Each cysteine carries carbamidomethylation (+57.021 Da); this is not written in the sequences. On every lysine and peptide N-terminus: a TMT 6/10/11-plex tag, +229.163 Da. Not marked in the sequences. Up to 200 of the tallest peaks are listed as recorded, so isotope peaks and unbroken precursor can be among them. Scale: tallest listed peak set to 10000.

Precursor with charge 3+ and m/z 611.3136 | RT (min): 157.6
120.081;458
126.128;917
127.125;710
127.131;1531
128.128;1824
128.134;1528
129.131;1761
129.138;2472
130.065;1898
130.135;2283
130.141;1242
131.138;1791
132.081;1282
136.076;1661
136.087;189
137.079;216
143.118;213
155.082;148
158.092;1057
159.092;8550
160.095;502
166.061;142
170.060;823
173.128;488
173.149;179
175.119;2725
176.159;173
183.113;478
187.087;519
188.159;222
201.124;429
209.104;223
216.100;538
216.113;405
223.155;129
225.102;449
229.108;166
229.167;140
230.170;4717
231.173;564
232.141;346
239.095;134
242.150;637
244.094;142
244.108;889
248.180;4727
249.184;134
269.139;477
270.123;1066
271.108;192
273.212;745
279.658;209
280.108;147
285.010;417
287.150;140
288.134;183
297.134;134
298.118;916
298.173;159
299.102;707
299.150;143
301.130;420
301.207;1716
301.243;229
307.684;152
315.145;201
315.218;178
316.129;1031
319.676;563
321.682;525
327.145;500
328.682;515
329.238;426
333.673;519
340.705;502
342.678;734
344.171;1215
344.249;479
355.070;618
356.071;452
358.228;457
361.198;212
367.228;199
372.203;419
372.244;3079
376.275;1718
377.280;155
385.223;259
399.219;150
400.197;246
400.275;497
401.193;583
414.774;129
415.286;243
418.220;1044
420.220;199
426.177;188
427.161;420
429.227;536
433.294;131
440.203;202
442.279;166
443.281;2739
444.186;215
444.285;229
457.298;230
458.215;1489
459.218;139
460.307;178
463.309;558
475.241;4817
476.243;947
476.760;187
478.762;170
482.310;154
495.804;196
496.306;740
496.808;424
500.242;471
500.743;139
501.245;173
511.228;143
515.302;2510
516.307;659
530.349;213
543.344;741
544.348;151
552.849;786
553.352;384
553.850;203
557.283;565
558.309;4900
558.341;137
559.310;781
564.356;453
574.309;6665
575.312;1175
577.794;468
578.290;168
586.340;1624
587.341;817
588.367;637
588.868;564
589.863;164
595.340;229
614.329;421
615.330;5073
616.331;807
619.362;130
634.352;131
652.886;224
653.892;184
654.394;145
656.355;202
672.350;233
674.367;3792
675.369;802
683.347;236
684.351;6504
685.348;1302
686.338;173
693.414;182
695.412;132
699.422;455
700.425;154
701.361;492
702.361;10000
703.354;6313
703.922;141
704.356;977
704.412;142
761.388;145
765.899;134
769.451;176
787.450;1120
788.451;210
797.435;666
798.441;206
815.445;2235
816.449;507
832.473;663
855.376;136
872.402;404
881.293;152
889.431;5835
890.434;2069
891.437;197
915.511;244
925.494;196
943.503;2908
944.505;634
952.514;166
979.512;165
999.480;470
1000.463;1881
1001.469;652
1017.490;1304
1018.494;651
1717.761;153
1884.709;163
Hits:
- AAADGSLQWEVGGWR - 0.99
PTMs: only the fixed ones; Molecular formula: C79[13C]4H123N22[15N]O24; Precursor error: -1.4 ppm; Share of listed intensity explained: 72%; Source protein: RUS family member 1 (RUSF1, Q96GQ5); Observed mass: 1830.919 Da
Ion assignments:
- 702.36: b6
- 159.09: W immonium
- 574.31: y5
- 684.35: b6-H2O
- 703.35: y6
- 889.43: y7
- 615.33: b5
- 558.31: b4
- 475.24: y4
- 230.17: intact tag
- 674.37: a6
- 372.24: b2
- 943.50: b8
- 443.28: b3
- 175.12: y1
- 129.14: reporter ion
- 130.14: reporter ion
- 815.45: b7
- 890.43: y7 13C
- 1000.46: y8-NH3
- 128.13: reporter ion
- 131.14: reporter ion
- 129.13: reporter ion
- 301.21: b1
- 127.13: reporter ion
- 128.13: reporter ion
- 458.22: y4-NH3
- 1017.49: y8
- 130.14: reporter ion
- 344.17: y2-NH3
- 575.31: y5 13C
- 787.45: a7
- 158.09: y1-NH3
- 418.22: y3
- 316.13: int. WE
- 704.36: y6 13C
- 476.24: y4 13C
- 126.13: reporter ion
- 298.12: int. WE-H2O
- 244.11: int. GW
- 616.33: b5 13C
- 675.37: a6 13C
- 559.31: b4 13C
- 273.21: a1
- 127.13: reporter ion
- 797.44: b7-H2O
- 1001.47: y8-NH3 13C
- 1018.49: y8 13C
- 242.15: int. LQ
- 944.51: b8 13C
- 401.19: y3-NH3
- 557.28: y5-NH3
- 231.17: intact tag 13C
- 816.45: b7 13C
- 160.10: W immonium 13C
- 173.13: int. SL-CO
- 344.25: a2
- 183.11: int. SL-H2O
- 500.24: y8-H2O++
- 999.48: y8-H2O
- 201.12: int. SL
- 301.13: int. GGW
- 216.11: int. GW-CO
- 872.40: y7-NH3
- 400.20: int. VGGW
- 915.51: a8
- 415.29: a3
- 444.29: b3 13C
- 444.19: int. QWE
- 361.20: y2
- 788.45: a7 13C
- 798.44: b7-H2O 13C
- 315.15: int. QW
- 891.44: y7 13C2
- 925.49: b8-H2O
- 426.18: int. QWE-H2O
- 288.13: int. WE-CO
- 501.25: y8-H2O++ 13C2
- 244.09: int. ADG
- 287.15: int. QW-CO
- 500.74: y8-H2O++ 13C
- 459.22: y4-NH3 13C

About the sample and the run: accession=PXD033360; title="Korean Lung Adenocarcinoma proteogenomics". Source organism: Homo sapiens. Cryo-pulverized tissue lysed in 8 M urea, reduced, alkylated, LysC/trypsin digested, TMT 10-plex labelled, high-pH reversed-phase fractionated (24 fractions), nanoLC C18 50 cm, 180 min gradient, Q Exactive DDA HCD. Sample conditions: material: lung tissue; clinical group: never-smoker lung adenocarcinoma without EGFR or ALK alteration; extract: tryptic peptides, high-pH reversed-phase fraction, global proteome; fraction: 14. Proteolytic enzyme: trypsin. The measurements used Q Exactive as the mass spectrometer and HCD for fragmentation.